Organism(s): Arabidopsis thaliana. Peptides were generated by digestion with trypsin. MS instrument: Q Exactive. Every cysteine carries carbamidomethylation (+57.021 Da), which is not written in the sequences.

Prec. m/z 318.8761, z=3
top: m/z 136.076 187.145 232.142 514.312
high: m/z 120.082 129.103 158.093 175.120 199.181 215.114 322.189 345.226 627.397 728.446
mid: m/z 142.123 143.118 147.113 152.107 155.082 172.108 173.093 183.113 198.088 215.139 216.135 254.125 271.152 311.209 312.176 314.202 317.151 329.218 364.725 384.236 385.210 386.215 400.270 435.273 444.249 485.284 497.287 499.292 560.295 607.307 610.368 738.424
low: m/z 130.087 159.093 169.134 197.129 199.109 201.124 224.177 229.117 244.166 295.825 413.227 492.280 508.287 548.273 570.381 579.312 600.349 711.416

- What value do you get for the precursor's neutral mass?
  It is 953.606 Da, since (m/z − 1.00728) × 3 gives that value.

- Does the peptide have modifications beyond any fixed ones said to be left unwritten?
  No, there is none to report.

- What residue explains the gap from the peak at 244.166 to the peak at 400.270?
  The spacing comes out at 156.104. That corresponds to arginine (R), residue mass 156.101.

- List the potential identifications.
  {"ILTLNRPK": "99%"}

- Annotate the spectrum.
  147.11 = y1, 244.17 = y2, 400.27 = y3, 514.31 = y4, 627.40 = y5, 314.20 = y5²⁺, 728.45 = y6, 364.73 = y6²⁺, 129.10 = y1-H2O, 130.09 = y1-NH3, 497.29 = y4-NH3, 610.37 = y5-NH3, 711.42 = y6-NH3, 199.18 = a2, 384.24 = internal-LNR, 485.28 = internal-TLNR

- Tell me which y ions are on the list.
  y1, y2, y3, y4, y5 and y6.

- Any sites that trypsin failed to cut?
  Count: 0.